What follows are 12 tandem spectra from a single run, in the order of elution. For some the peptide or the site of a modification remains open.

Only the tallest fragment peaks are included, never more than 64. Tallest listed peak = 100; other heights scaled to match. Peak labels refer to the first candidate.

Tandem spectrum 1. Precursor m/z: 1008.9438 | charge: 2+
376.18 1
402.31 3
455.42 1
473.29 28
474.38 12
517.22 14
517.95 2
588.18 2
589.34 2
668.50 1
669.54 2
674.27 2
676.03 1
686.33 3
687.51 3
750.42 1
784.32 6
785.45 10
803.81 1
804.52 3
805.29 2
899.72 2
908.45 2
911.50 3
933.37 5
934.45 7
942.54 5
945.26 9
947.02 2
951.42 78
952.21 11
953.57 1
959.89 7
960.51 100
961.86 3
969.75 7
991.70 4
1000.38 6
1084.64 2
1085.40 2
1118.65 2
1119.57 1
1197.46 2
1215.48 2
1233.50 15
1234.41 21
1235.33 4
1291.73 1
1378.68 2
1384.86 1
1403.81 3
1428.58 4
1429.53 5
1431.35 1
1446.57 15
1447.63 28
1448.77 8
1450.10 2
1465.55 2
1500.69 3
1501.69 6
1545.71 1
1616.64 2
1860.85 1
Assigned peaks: no assignments
Best candidate: none found

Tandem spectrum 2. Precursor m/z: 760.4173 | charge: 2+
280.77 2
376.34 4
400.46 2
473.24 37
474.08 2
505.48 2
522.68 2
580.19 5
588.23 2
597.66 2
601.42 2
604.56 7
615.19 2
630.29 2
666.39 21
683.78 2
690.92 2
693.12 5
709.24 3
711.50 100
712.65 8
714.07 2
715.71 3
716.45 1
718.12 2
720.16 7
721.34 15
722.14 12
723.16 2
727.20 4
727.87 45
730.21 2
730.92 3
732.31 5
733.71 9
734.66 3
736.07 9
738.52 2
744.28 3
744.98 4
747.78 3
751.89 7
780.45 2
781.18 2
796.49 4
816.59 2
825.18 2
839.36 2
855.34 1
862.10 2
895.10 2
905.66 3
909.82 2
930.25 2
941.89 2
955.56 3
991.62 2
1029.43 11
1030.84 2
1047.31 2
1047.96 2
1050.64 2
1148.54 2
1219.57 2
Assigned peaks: 376.34: y1+, 473.24: y2+, 474.08: y2+ isotope, 580.19: b4-NH3+, 666.39: b5-H3PO4+, 711.50: precursor-H3PO4++, 1029.43: b8-H2O+, 1050.64: y8-H3PO4+
Best candidate: [+229.1629]-AAPQS[+79.9663]PSVPK[+229.1629] (likely)

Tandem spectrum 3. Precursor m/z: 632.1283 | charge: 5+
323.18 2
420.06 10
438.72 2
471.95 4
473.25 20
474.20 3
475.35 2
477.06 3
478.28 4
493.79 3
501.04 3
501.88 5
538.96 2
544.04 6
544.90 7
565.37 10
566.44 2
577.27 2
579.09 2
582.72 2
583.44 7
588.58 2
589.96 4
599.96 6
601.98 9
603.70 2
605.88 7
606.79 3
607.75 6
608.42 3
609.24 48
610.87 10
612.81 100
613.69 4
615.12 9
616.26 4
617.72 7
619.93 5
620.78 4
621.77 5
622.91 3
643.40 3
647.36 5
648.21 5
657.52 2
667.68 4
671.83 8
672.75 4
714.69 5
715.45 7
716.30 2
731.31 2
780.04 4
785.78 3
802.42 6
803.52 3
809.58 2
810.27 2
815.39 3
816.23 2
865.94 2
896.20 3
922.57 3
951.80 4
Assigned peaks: no assignments
Best candidate: unknown

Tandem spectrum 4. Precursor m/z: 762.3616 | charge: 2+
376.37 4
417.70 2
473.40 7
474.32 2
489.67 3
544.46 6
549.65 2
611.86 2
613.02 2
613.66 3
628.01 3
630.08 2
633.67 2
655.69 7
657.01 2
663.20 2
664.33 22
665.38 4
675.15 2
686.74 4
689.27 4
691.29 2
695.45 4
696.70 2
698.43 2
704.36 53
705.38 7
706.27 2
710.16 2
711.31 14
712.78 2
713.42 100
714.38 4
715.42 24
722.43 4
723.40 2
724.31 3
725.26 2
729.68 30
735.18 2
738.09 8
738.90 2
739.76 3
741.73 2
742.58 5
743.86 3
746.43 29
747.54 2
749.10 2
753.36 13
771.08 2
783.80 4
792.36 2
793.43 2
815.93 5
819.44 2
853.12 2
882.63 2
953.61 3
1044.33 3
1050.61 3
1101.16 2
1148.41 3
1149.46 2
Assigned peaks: 376.37: y1+, 473.40: b3-H3PO4+, 474.32: b3-H3PO4+ isotope, 544.46: b4-H3PO4+, 711.31: b5-H3PO4+, 713.42: precursor-H3PO4++, 715.42: y4+, 753.36: precursor-H2O++, 953.61: y6+, 1050.61: b8-H3PO4+, 1148.41: b8+, 1149.46: b8+ isotope
Best candidate: [+229.1629]-S[+79.9663]SSAS[+79.9663]PELK[+229.1629] (long shot); alternatively [+229.1629]-SSS[+79.9663]AS[+79.9663]PELK[+229.1629] (long shot); alternatively [+229.1629]-SS[+79.9663]SAS[+79.9663]PELK[+229.1629] (long shot)

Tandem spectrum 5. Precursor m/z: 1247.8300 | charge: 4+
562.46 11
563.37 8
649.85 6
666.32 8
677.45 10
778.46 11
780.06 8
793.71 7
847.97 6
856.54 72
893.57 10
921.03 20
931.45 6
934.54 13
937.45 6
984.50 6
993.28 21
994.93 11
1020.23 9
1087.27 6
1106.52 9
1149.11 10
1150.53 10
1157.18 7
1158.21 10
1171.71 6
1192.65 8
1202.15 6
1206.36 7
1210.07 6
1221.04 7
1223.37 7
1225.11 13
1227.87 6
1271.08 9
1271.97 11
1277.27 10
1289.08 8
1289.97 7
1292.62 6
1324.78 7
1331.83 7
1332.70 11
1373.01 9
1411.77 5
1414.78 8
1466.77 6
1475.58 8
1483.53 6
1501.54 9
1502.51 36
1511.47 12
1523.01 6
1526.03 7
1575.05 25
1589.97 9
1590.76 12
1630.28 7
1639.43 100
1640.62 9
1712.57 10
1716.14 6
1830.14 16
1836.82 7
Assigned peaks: no assignments
Best candidate: no peptide assigned

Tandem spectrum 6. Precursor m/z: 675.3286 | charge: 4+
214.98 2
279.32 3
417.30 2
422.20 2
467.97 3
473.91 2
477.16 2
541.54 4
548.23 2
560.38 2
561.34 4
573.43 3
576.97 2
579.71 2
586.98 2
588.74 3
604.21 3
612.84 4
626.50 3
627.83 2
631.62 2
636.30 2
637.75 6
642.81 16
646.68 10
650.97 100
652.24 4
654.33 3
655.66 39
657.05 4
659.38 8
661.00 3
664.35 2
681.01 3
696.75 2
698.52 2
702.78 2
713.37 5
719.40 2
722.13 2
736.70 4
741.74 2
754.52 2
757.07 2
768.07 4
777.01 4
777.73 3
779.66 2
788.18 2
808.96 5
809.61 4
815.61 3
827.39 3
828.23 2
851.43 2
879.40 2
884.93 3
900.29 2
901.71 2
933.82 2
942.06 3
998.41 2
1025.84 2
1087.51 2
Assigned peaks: 561.34: b3-H3PO4+, 650.97: precursor-H3PO4++++, 659.38: b3+, 788.18: b4+
Best candidate: [+229.1629]-S[+79.9663]FDEK[+229.1629]EFASGQTFEERPR (very likely)
Matched intensity: 34% | Backbone bonds with an ion: 2 of 17

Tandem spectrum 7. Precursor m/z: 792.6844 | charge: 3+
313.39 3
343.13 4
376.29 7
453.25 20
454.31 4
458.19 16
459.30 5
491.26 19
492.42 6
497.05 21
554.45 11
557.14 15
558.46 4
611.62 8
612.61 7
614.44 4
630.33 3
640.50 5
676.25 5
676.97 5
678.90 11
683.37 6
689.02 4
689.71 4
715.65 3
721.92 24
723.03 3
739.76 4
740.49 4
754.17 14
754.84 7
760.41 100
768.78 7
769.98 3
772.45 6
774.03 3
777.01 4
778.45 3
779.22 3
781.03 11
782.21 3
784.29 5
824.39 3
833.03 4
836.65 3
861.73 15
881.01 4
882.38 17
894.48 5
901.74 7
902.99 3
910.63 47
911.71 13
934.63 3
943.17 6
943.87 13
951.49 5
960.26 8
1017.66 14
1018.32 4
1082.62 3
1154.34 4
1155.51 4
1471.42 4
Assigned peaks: 458.19: b2+, 459.30: b2+ isotope, 676.25: y6+, 678.90: y17+++, 721.92: b10++, 760.41: precursor-H3PO4+++, 910.63: y16-H3PO4++, 943.87: b14++, 960.26: y16++, 1017.66: y17++
Best candidate: [+229.1629]-LDITRMS[+79.9663]C[+57.0215]VGEEGEEREG (long shot); alternatively [+229.1629]-LDIT[+79.9663]RMSC[+57.0215]VGEEGEEREG (long shot)

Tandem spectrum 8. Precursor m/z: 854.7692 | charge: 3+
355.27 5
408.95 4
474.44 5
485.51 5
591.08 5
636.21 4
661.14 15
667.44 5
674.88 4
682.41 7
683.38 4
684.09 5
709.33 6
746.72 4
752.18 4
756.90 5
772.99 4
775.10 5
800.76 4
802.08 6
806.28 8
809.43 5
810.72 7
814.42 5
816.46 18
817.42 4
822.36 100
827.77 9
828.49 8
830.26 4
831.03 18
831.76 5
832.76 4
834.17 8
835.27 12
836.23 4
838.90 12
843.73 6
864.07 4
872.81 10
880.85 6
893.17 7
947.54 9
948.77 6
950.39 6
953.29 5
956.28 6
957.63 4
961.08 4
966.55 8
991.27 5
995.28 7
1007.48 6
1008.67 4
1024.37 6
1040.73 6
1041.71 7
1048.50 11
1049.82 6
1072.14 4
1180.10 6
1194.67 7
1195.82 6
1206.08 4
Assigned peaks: 636.21: b4+, 674.88: y12++, 814.42: b6-H2O+, 816.46: y7-H2O+, 947.54: y8+
Best candidate: [+229.1629]-YEGGVPEPRPGSC[+57.0215]ITDSLRSR (likely)

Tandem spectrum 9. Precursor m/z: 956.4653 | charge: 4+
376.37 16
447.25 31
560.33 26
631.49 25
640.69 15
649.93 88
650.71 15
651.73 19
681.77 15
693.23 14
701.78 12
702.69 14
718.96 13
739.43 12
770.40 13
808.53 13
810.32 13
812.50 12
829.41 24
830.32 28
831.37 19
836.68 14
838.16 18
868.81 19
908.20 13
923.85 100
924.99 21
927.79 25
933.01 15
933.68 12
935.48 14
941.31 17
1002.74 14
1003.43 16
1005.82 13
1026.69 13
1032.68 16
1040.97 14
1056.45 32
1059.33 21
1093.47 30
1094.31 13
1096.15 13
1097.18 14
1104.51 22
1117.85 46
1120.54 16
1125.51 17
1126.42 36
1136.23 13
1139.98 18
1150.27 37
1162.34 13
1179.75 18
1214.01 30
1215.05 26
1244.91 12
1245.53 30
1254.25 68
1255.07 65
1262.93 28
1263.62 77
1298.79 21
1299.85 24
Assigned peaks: 376.37: y1+, 447.25: y2+, 560.33: y3+, 631.49: y4+, 649.93: y11++, 808.53: y14++, 1104.51: b18++, 1162.34: b19++, 1214.01: b21-H3PO4++, 1254.25: b21-H2O++, 1262.93: b22-H3PO4++ or b21++, 1298.79: y11+
Best candidate: [+229.1629]-ALETMAEQTTDVVHS[+79.9663]PSTDTTPGPDTEAALAK[+229.1629] (long shot); alternatively [+229.1629]-ALET[+79.9663]MAEQTTDVVHSPSTDTTPGPDTEAALAK[+229.1629] (long shot); alternatively [+229.1629]-ALETMAEQT[+79.9663]TDVVHSPSTDTTPGPDTEAALAK[+229.1629] (long shot); alternatively [+229.1629]-ALETMAEQTT[+79.9663]DVVHSPSTDTTPGPDTEAALAK[+229.1629] (long shot)

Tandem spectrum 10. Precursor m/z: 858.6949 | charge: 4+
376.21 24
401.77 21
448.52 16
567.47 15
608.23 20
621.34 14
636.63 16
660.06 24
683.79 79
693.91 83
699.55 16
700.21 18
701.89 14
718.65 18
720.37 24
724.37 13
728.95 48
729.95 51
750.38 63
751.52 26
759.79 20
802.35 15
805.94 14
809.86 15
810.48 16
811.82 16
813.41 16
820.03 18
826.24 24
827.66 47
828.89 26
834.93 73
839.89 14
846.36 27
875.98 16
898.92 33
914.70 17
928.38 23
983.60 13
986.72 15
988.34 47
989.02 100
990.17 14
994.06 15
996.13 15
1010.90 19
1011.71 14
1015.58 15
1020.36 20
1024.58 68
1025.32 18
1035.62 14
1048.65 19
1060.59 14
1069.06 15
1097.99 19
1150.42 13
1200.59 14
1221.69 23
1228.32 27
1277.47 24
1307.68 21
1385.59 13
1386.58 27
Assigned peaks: no assignments
Best candidate: unassigned

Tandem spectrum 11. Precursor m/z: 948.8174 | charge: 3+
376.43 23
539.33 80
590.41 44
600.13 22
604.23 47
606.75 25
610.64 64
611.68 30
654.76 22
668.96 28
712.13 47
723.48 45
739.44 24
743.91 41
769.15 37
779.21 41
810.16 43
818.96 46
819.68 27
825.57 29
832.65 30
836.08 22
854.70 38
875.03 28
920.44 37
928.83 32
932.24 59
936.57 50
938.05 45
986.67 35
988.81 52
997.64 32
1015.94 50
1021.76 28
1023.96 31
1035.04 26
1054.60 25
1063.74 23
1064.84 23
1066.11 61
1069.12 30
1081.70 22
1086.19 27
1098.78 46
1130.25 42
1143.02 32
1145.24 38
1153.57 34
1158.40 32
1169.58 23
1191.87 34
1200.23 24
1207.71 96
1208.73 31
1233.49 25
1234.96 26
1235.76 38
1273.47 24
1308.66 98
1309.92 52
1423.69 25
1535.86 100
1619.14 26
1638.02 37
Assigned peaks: no assignments
Best candidate: no peptide assigned

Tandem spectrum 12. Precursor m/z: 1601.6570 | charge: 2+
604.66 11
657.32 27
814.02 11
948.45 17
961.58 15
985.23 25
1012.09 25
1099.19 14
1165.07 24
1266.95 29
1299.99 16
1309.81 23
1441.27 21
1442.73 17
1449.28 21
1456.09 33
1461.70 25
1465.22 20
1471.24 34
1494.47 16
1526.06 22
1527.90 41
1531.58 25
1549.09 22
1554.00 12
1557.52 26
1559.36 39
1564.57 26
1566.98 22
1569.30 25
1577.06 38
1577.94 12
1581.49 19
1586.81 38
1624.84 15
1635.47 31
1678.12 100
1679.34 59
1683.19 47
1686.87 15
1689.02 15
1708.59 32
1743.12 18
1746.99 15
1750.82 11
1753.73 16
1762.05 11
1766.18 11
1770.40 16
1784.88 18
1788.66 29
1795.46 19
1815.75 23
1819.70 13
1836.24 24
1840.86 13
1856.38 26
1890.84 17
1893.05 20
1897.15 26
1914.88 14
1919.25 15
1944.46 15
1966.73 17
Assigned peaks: no assignments
Best candidate: not identified

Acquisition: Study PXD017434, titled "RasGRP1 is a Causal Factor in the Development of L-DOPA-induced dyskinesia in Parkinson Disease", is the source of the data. The biological material was derived from Mus musculus. The sample: material: striatum; treatment: L-DOPA; extract: phosphopeptide enrichment (Fe-NTA). Enzymatic digestion was performed using trypsin. Instrument used: Orbitrap Fusion. Fragmentation used: CID. Expect fragment mass errors of up to 0.5 m/z.